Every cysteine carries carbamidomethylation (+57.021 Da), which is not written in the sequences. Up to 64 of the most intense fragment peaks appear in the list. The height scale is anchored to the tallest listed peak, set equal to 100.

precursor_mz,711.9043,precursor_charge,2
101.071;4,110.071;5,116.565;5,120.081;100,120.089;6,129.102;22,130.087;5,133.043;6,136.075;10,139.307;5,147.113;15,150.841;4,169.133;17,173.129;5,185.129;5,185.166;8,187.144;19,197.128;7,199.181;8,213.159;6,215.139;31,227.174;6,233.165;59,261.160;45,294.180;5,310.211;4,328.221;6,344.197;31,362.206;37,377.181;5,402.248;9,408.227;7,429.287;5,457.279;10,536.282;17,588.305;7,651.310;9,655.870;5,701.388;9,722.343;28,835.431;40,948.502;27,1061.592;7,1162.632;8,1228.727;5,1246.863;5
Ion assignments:
101.071	Q immonium
120.081	F immonium
129.102	y1-H2O
130.087	y1-NH3
147.113	y1
185.129	int LA
187.144	int LT-CO
197.128	int LT-H2O
199.181	int LL-CO
215.139	int LT
227.174	int LL
233.165	a2
261.160	b2
294.180	y2
310.211	int LTL-H2O
328.221	int LTL
344.197	b3-H2O
362.206	b3
408.227	y3
457.279	b4-H2O
536.282	y4
651.310	y5
722.343	y6
835.431	y7
948.502	y8
1061.592	y9
1162.632	y10
Call: FLTLLLADQNFK
Probability correct: 0.99
Not ruled out: none
Precursor mass error: +1.5 ppm
Share of listed intensity explained: 82%
Measured neutral mass: 1421.794 Da

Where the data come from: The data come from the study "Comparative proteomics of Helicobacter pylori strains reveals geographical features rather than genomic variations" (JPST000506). Digested with trypsin.